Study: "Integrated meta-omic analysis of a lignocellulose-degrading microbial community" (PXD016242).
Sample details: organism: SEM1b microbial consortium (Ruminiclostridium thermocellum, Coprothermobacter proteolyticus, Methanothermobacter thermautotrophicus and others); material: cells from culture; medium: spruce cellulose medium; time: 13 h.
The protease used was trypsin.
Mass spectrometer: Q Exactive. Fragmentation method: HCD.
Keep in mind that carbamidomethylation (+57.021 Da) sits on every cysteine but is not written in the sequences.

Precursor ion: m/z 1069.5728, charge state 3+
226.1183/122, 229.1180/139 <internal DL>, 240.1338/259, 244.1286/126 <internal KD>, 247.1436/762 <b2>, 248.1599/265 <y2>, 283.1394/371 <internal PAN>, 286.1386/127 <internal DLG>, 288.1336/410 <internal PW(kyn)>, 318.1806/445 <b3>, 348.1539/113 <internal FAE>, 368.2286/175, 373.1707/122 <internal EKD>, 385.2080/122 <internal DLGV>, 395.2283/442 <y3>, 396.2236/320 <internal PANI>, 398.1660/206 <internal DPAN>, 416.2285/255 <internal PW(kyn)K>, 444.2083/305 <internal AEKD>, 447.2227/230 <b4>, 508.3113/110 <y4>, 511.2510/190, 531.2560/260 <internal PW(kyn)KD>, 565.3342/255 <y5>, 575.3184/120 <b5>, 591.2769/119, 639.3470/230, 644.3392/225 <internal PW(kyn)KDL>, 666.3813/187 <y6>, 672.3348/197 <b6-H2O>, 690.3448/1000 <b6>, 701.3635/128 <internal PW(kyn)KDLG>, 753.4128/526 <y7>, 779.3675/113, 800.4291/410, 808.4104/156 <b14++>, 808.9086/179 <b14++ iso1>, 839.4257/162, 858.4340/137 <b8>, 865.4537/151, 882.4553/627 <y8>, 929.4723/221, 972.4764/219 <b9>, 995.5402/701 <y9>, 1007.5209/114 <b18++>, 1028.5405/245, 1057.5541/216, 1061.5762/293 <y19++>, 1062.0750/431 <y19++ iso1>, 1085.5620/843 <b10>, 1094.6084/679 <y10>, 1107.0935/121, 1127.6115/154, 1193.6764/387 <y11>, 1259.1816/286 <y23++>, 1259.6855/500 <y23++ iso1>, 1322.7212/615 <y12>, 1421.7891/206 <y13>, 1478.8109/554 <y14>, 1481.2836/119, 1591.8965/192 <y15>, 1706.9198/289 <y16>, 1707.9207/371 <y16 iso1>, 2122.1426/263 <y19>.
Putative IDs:
1. VFAEKDPANIPW(kyn)KDLGVEVVIESTGLFTK [probable, 85%]
2. anything else [outside chance, 15%]
Modified residues: oxidation to kynurenine on W12 | Theoretical neutral mass: 3205.6911 Da | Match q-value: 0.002 | Protein match: Glyceraldehyde-3-phosphate dehydrogenase (gap, B5Y8H9) | Species: Coprothermobacter proteolyticus | Precursor neutral mass: 3205.697 Da